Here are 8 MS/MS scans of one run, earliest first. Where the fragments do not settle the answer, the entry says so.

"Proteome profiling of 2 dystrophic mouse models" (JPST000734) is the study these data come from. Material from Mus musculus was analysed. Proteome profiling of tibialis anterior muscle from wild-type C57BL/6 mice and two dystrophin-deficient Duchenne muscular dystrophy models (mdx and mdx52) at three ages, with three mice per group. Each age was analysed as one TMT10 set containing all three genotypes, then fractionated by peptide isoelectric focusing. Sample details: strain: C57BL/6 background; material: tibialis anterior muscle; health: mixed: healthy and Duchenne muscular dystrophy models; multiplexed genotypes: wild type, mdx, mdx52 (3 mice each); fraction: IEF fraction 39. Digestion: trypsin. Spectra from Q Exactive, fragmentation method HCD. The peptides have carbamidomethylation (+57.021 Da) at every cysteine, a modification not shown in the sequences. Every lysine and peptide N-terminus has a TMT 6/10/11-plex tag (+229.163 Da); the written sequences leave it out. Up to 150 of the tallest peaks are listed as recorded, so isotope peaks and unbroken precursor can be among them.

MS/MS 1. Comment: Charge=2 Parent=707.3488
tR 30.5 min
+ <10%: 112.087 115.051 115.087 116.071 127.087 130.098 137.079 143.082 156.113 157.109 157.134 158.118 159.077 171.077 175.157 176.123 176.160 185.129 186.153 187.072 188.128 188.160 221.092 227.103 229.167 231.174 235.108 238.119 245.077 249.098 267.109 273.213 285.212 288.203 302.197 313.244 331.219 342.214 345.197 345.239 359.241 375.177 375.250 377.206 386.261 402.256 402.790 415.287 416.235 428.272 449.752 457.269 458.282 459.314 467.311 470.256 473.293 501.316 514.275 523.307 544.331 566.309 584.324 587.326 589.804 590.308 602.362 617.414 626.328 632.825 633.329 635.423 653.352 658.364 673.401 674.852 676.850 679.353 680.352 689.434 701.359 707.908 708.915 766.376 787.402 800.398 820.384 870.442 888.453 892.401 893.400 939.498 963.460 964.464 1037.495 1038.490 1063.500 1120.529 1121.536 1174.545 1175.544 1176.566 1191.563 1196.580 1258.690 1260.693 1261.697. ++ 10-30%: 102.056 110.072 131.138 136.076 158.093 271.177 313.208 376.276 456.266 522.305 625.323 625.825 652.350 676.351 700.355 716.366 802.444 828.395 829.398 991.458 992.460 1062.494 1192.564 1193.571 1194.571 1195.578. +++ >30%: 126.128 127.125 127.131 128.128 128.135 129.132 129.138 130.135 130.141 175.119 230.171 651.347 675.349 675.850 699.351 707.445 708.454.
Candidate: M[+15.9949]E[+14.0157]QDEYALR (0.85) / other (0.15)
Marked peaks: 175.119 is y1; 288.203 is y2; 359.241 is y3; 522.305 is y4; 651.347 is y5; 766.376 is y6; 1037.495 is y8; 377.206 is b1; 892.401 is b5; 157.109 is y1-H2O; 158.093 is y1-NH3; 271.177 is y2-NH3; 342.214 is y3-NH3; 375.177 is y6-NH3++; 456.266 is b2-CH4SO; 584.324 is b3-CH4SO; 699.351 is b4-CH4SO; 828.395 is b5-CH4SO; 991.458 is b6-CH4SO; 1062.494 is b7-CH4SO; 675.349 is precursor-CH4SO++; 102.056 is E immonium; 112.087 is R-NH3 immonium; 136.076 is Y immonium; 230.171 is intact tag; 126.128 is reporter; 127.125 is reporter; 127.131 is reporter; 128.128 is reporter; 128.135 is reporter; 129.132 is reporter; 129.138 is reporter; 130.135 is reporter; 130.141 is reporter; 131.138 is reporter; 137.079 is Y immonium M+1; 176.123 is y1 M+1; 231.174 is intact tag M+1; 457.269 is b2-CH4SO M+1; 523.307 is y4 M+1; 652.350 is y5 M+1; 653.352 is y5 M+2; 675.850 is precursor-CH4SO++ M+1; 676.351 is precursor-CH4SO++ M+2; 676.850 is precursor-CH4SO++ M+3; 700.355 is b4-CH4SO M+1; 701.359 is b4-CH4SO M+2; 829.398 is b5-CH4SO M+1; 893.400 is b5 M+1; 992.460 is b6-CH4SO M+1; 1038.490 is y8 M+1; 1063.500 is b7-CH4SO M+1

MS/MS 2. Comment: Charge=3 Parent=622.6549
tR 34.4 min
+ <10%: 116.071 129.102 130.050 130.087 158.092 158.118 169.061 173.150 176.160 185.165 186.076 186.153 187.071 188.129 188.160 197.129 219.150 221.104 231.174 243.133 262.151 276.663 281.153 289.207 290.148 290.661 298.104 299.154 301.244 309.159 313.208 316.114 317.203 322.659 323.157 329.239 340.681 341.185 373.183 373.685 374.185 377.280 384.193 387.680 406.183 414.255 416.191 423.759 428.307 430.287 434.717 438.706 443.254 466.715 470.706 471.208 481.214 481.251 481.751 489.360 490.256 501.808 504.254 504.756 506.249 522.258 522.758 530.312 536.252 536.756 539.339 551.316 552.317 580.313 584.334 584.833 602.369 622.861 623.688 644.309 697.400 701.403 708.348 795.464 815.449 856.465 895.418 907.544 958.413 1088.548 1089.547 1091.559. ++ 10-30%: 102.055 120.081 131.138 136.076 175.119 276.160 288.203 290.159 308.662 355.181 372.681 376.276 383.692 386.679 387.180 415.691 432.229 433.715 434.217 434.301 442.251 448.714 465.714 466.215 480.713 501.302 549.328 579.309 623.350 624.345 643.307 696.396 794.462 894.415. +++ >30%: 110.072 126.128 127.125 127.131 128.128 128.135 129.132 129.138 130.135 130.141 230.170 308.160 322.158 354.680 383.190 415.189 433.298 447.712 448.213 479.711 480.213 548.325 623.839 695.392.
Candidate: M[+15.9949]EHEGEIVFDGK at M+1 (0.98)
Marked peaks: 376.276 is y1; 433.298 is y2; 548.325 is y3; 695.392 is y4; 794.462 is y5; 907.544 is y6; 506.249 is b2; 643.307 is b3; 322.158 is b3++; 386.679 is b4++; 415.189 is b5++; 958.413 is b6; 479.711 is b6++; 536.252 is b7++; 530.312 is y3-H2O; 442.251 is b2-CH4SO; 579.309 is b3-CH4SO; 708.348 is b4-CH4SO; 406.183 is b5-H2O++; 894.415 is b6-CH4SO; 470.706 is b6-H2O++; 298.104 is internal EGE-H2O; 316.114 is internal EGE; 102.055 is E immonium; 110.072 is H immonium; 120.081 is F immonium; 230.170 is intact tag; 126.128 is reporter; 127.125 is reporter; 127.131 is reporter; 128.128 is reporter; 128.135 is reporter; 129.132 is reporter; 129.138 is reporter; 130.135 is reporter; 130.141 is reporter; 131.138 is reporter; 231.174 is intact tag M+1; 322.659 is b3++ M+1; 323.157 is b3++ M+2; 377.280 is y1 M+1; 387.180 is b4++ M+1; 387.680 is b4++ M+2; 415.691 is b5++ M+1; 416.191 is b5++ M+2; 434.301 is y2 M+1; 443.254 is b2-CH4SO M+1; 471.208 is b6-H2O++ M+1; 480.213 is b6++ M+1; 480.713 is b6++ M+2; 481.214 is b6++ M+3; 536.756 is b7++ M+1; 549.328 is y3 M+1; 580.313 is b3-CH4SO M+1; 644.309 is b3 M+1; 696.396 is y4 M+1; 697.400 is y4 M+2; 795.464 is y5 M+1; 895.418 is b6-CH4SO M+1

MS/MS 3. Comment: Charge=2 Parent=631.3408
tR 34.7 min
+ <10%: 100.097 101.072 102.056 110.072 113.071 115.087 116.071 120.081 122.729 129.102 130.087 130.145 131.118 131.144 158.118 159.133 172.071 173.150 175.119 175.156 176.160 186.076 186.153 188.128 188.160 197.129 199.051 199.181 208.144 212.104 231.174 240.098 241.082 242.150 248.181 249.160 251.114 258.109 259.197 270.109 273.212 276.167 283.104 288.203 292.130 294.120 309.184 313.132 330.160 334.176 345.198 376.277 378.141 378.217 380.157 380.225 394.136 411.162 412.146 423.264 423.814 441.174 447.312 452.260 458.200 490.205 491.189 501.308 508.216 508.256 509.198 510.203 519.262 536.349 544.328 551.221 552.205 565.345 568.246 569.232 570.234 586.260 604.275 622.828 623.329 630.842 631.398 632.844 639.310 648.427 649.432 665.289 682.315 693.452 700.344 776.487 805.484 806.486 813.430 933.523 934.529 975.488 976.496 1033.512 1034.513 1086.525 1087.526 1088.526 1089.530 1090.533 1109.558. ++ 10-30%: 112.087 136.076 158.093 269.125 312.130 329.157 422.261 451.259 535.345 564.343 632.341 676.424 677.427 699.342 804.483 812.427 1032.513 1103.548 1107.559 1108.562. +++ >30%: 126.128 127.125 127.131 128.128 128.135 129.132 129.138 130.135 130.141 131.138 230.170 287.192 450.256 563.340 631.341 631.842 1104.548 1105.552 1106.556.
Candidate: GYILQED[-18.0106]GR (0.85) / other (0.15)
Marked peaks: 175.119 is y1; 329.157 is y3; 458.200 is y4; 586.260 is y5; 699.342 is y6; 812.427 is y7; 975.488 is y8; 287.192 is b1; 450.256 is b2; 563.340 is b3; 676.424 is b4; 804.483 is b5; 933.523 is b6; 158.093 is y1-NH3; 312.130 is y3-NH3; 441.174 is y4-NH3; 568.246 is y5-H2O; 569.232 is y5-NH3; 682.315 is y6-NH3; 259.197 is a1; 422.261 is a2; 535.345 is a3; 648.427 is a4; 776.487 is a5; 622.828 is precursor-NH3++; 631.341 is precursor++; 240.098 is internal QE-H2O; 242.150 is internal LQ; 258.109 is internal QE; 412.146 is internal QED[-18.0106]G; 101.072 is Q immonium; 102.056 is E immonium; 112.087 is R-NH3 immonium; 136.076 is Y immonium; 230.170 is intact tag; 126.128 is reporter; 127.125 is reporter; 127.131 is reporter; 128.128 is reporter; 128.135 is reporter; 129.132 is reporter; 129.138 is reporter; 130.135 is reporter; 130.141 is reporter; 130.145 is reporter; 131.138 is reporter; 131.144 is reporter; 231.174 is intact tag M+1; 313.132 is y3-NH3 M+1; 330.160 is y3 M+1; 423.264 is a2 M+1; 451.259 is b2 M+1; 452.260 is b2 M+2; 536.349 is a3 M+1; 564.343 is b3 M+1; 565.345 is b3 M+2; 570.234 is y5-NH3 M+1; 631.842 is precursor++ M+1; 632.341 is precursor++ M+2; 632.844 is precursor++ M+3; 649.432 is a4 M+1; 677.427 is b4 M+1; 700.344 is y6 M+1; 805.484 is b5 M+1; 806.486 is b5 M+2; 813.430 is y7 M+1; 934.529 is b6 M+1; 976.496 is y8 M+1

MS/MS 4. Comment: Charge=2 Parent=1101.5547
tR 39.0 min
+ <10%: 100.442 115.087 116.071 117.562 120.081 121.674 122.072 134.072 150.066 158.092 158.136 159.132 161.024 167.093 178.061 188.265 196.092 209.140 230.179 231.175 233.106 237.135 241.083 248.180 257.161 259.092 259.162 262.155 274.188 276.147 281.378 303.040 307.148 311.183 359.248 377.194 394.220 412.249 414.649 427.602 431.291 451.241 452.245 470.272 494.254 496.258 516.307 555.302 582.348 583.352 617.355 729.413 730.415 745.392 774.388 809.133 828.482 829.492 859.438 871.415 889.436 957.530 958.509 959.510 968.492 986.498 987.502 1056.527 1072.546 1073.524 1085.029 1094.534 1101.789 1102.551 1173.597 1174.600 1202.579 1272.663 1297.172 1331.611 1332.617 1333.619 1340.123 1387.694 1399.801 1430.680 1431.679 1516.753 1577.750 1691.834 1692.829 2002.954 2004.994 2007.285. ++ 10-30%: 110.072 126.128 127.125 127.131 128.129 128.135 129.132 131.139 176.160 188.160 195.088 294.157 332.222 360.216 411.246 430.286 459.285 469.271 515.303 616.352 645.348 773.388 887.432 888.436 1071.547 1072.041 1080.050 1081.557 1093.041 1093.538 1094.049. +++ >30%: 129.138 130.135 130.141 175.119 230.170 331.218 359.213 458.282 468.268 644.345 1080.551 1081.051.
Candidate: EVGEENVSEEVFRGHVR at M+1 (0.90)
Marked peaks: 175.119 is y1; 274.188 is y2; 411.246 is y3; 468.268 is y4; 359.213 is b1; 458.282 is b2; 515.303 is b3; 644.345 is b4; 773.388 is b5; 887.432 is b6; 986.498 is b7; 1073.524 is b8; 1202.579 is b9; 1331.611 is b10; 1430.680 is b11; 1577.750 is b12; 158.092 is y1-NH3; 257.161 is y2-NH3; 394.220 is y3-NH3; 451.241 is y4-NH3; 968.492 is b7-H2O; 331.218 is a1; 430.286 is a2; 616.352 is a4; 745.392 is a5; 859.438 is a6; 958.509 is a7; 167.093 is internal GH-CO; 195.088 is internal GH; 209.140 is internal HV-CO; 237.135 is internal HV; 241.083 is internal EE-H2O; 259.092 is internal EE; 294.157 is internal GHV; 110.072 is H immonium; 120.081 is F immonium; 230.170 is intact tag; 126.128 is reporter; 127.125 is reporter; 127.131 is reporter; 128.129 is reporter; 128.135 is reporter; 129.132 is reporter; 129.138 is reporter; 130.135 is reporter; 130.141 is reporter; 131.139 is reporter; 196.092 is internal GH M+1; 231.175 is intact tag M+1; 332.222 is a1 M+1; 360.216 is b1 M+1; 412.249 is y3 M+1; 431.291 is a2 M+1; 452.245 is y4-NH3 M+1; 459.285 is b2 M+1; 469.271 is y4 M+1; 470.272 is y4 M+2; 516.307 is b3 M+1; 617.355 is a4 M+1; 645.348 is b4 M+1; 774.388 is b5 M+1; 888.436 is b6 M+1; 889.436 is b6 M+2; 959.510 is a7 M+1; 987.502 is b7 M+1; 1332.617 is b10 M+1; 1333.619 is b10 M+2; 1431.679 is b11 M+1

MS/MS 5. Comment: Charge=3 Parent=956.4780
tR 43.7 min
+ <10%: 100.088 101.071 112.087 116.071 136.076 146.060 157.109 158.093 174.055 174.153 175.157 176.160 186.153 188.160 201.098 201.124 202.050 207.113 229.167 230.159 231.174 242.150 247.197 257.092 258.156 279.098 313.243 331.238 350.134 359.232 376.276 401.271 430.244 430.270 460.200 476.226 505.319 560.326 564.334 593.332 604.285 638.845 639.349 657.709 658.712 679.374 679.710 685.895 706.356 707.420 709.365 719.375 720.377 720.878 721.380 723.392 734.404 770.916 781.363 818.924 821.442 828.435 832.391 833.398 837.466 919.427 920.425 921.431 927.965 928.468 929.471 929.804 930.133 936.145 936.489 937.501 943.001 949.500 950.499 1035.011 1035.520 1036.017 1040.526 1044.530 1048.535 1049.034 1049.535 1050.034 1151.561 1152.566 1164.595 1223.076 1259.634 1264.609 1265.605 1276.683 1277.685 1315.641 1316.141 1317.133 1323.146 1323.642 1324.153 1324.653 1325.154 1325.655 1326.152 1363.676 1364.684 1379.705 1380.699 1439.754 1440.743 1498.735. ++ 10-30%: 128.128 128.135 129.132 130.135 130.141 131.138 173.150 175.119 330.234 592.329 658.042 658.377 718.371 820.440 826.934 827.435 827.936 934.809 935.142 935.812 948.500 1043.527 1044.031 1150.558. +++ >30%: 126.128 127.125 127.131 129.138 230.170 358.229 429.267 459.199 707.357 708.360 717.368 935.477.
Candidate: QAYDLQSDNM[+15.9949]YKSDLQWMR at M+1 (0.45) / QAYDLQSDNMYKSDLQWM[+15.9949]R at M+1 (0.30) / QAYDLQSDNMYKSDLQW[+15.9949]MR at M+1 (0.10)
Positional isomers that this scan does not fully resolve.
Marked peaks (first sequence): 175.119 is y1; 358.229 is b1; 429.267 is b2; 592.329 is b3; 707.357 is b4; 820.440 is b5; 948.500 is b6; 1150.558 is b8; 1264.609 is b9; 157.109 is y1-H2O; 158.093 is y1-NH3; 330.234 is a1; 401.271 is a2; 564.334 is a3; 934.809 is precursor-CH4SO+++; 350.134 is internal AYD; 560.326 is internal KSD; 723.392 is internal YKSD; 101.071 is Q immonium; 112.087 is R-NH3 immonium; 136.076 is Y immonium; 230.170 is intact tag; 126.128 is reporter; 127.125 is reporter; 127.131 is reporter; 128.128 is reporter; 128.135 is reporter; 129.132 is reporter; 129.138 is reporter; 130.135 is reporter; 130.141 is reporter; 131.138 is reporter; 231.174 is intact tag M+1; 331.238 is a1 M+1; 359.232 is b1 M+1; 430.270 is b2 M+1; 593.332 is b3 M+1; 708.360 is b4 M+1; 709.365 is b4 M+2; 821.442 is b5 M+1; 935.142 is precursor-CH4SO+++ M+1; 935.477 is precursor-CH4SO+++ M+2; 935.812 is precursor-CH4SO+++ M+3; 949.500 is b6 M+1; 950.499 is b6 M+2; 1151.561 is b8 M+1; 1152.566 is b8 M+2; 1265.605 is b9 M+1

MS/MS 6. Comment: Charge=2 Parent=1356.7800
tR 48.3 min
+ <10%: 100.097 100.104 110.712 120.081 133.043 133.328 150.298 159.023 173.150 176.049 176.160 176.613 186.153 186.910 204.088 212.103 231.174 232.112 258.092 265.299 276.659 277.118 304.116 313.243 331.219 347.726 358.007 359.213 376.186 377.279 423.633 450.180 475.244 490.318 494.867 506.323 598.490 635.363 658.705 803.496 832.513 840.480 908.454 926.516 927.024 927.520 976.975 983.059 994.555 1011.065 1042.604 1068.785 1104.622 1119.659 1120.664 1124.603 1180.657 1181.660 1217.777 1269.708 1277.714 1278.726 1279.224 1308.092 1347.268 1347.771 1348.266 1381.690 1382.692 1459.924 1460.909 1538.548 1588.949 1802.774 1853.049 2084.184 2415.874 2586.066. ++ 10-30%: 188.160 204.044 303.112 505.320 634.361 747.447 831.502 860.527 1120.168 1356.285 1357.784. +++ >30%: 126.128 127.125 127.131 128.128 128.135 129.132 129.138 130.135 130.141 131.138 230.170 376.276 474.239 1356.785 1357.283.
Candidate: EDKYEEEIKLLEEK at M+1 (0.99)
Marked peaks: 376.276 is y1; 505.320 is y2; 634.361 is y3; 747.447 is y4; 860.527 is y5; 1217.777 is y6; 1459.924 is y8; 1588.949 is y9; 1119.659 is y12++; 359.213 is b1; 474.239 is b2; 831.502 is b3; 994.555 is b4; 1381.690 is b7; 926.516 is b9++; 983.059 is b10++; 331.219 is a1; 803.496 is a3; 1347.268 is precursor-H2O++; 1347.771 is precursor-NH3++; 1356.285 is precursor++; 230.170 is intact tag; 126.128 is reporter; 127.125 is reporter; 127.131 is reporter; 128.128 is reporter; 128.135 is reporter; 129.132 is reporter; 129.138 is reporter; 130.135 is reporter; 130.141 is reporter; 131.138 is reporter; 231.174 is intact tag M+1; 377.279 is y1 M+1; 475.244 is b2 M+1; 506.323 is y2 M+1; 635.363 is y3 M+1; 927.024 is b9++ M+1; 927.520 is b9++ M+2; 1120.168 is y12++ M+1; 1120.664 is y12++ M+2; 1348.266 is precursor-NH3++ M+1; 1356.785 is precursor++ M+1; 1357.283 is precursor++ M+2; 1357.784 is precursor++ M+3; 1382.692 is b7 M+1

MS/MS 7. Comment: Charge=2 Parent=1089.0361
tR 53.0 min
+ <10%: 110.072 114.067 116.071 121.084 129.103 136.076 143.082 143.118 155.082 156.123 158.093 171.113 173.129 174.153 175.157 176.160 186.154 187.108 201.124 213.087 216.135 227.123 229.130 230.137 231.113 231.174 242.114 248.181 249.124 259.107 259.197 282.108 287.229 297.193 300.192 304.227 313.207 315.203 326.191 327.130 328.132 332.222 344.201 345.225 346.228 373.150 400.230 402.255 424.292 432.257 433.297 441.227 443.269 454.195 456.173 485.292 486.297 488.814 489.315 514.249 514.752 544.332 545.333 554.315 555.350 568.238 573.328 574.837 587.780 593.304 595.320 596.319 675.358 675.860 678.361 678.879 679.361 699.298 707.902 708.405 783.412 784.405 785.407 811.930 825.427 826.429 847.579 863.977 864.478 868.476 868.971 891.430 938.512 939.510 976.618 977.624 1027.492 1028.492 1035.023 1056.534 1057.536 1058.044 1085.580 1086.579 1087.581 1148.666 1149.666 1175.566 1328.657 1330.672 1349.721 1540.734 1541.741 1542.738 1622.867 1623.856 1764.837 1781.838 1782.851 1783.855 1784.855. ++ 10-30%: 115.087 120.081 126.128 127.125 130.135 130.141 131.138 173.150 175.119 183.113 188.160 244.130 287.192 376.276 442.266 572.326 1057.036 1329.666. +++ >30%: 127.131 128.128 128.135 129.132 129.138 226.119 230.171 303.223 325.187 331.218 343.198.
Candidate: TPGSPDNEFLFM[+15.9949]YSVAR at M+1 (0.99)
Marked peaks: 175.119 is y1; 345.225 is y3; 432.257 is y4; 595.320 is y5; 331.218 is b1; 485.292 is b3; 572.326 is b4; 784.405 is b6; 1027.492 is b8; 158.093 is y1-NH3; 229.130 is y2-NH3; 678.361 is y6-CH4SO; 825.427 is y7-CH4SO; 938.512 is y8-CH4SO; 1085.580 is y9-CH4SO; 1328.657 is y11-CH4SO; 554.315 is b4-H2O; 303.223 is a1; 544.332 is a4; 1056.534 is precursor-CH4SO++; 242.114 is internal PGS; 327.130 is internal PDN; 454.195 is internal PGSPD; 456.173 is internal PDNE; 568.238 is internal PGSPDN; 120.081 is F immonium; 136.076 is Y immonium; 230.171 is intact tag; 126.128 is reporter; 127.125 is reporter; 127.131 is reporter; 128.128 is reporter; 128.135 is reporter; 129.132 is reporter; 129.138 is reporter; 130.135 is reporter; 130.141 is reporter; 131.138 is reporter; 121.084 is F immonium M+1; 231.174 is intact tag M+1; 304.227 is a1 M+1; 328.132 is internal PDN M+1; 332.222 is b1 M+1; 346.228 is y3 M+1; 486.297 is b3 M+1; 545.333 is a4 M+1; 573.328 is b4 M+1; 596.319 is y5 M+1; 679.361 is y6-CH4SO M+1; 785.407 is b6 M+1; 826.429 is y7-CH4SO M+1; 939.510 is y8-CH4SO M+1; 1028.492 is b8 M+1; 1057.036 is precursor-CH4SO++ M+1; 1057.536 is precursor-CH4SO++ M+2; 1058.044 is precursor-CH4SO++ M+3; 1086.579 is y9-CH4SO M+1; 1087.581 is y9-CH4SO M+2; 1329.666 is y11-CH4SO M+1; 1330.672 is y11-CH4SO M+2

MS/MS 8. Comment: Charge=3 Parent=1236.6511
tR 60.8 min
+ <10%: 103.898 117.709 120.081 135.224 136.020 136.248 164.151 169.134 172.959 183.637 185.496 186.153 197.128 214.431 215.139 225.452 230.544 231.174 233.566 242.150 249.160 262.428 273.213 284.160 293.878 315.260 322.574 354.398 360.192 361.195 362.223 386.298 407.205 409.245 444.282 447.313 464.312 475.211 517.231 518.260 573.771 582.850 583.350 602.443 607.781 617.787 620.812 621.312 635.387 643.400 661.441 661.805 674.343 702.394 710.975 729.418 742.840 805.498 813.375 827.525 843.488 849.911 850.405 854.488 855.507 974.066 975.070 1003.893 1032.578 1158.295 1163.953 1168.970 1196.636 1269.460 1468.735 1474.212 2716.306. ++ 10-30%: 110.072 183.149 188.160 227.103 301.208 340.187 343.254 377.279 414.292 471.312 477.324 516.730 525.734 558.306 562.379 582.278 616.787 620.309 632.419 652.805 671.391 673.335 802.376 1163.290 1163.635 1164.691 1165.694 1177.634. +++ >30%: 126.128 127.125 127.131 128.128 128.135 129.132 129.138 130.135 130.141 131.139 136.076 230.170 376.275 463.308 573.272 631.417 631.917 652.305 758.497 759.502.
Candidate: GGVDDEM[+15.9949]TLSAYITMALLESSLPATHPVVSK at M+1 (0.90)
Marked peaks: 376.275 is y1; 463.308 is y2; 562.379 is y3; 661.441 is y4; 758.497 is y5; 1164.691 is y9; 582.850 is y9++; 558.306 is b4; 673.335 is b5; 802.376 is b6; 407.205 is internal PATH; 110.072 is H immonium; 136.076 is Y immonium; 230.170 is intact tag; 126.128 is reporter; 127.125 is reporter; 127.131 is reporter; 128.128 is reporter; 128.135 is reporter; 129.132 is reporter; 129.138 is reporter; 130.135 is reporter; 130.141 is reporter; 131.139 is reporter; 231.174 is intact tag M+1; 377.279 is y1 M+1; 464.312 is y2 M+1; 583.350 is y9++ M+1; 674.343 is b5 M+1; 759.502 is y5 M+1; 1165.694 is y9 M+1